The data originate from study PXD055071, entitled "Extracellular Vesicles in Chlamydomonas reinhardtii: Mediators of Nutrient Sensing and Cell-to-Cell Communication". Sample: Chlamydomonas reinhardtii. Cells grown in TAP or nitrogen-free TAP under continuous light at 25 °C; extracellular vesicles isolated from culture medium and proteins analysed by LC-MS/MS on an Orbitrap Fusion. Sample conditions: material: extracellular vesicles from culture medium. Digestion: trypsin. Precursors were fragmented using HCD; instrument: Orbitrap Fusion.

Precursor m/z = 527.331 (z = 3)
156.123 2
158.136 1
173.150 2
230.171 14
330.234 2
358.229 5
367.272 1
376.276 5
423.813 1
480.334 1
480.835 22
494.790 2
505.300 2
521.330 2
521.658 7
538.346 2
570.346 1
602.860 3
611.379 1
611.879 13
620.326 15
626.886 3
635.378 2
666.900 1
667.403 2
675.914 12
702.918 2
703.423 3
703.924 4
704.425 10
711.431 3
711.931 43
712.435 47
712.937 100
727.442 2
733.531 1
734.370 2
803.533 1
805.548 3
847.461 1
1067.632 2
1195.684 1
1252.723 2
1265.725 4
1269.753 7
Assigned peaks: whole tag (230.171) | a1 (330.234) | b1 (358.229) | y2(2+) (367.272) | y1 (376.276) | y3(2+) (423.813) | y4(2+) (480.835) | b2 (505.300) | p-18(3+) (521.330) | p-17(3+) (521.658) | y5(2+) (538.346) | b6(2+) (602.860) | y6(2+) (611.879) | b3 (620.326) | y2 (733.531) | b4 (734.370) | b5 (847.461)
Call: [TMT6plex]-QFDNLK[TMT6plex]K[TMT6plex]
Certainty: 0.99
Other candidates: none
Chemical formula: C64[13C]12H125N14[15N]3O18
Cleavages seen: 6 of 6
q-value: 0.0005
Source protein: EF-hand domain-containing protein (CHLRE_17g718900v5, A0A2K3CQ62)
Species: Chlamydomonas reinhardtii
Measured neutral mass: 1578.971 Da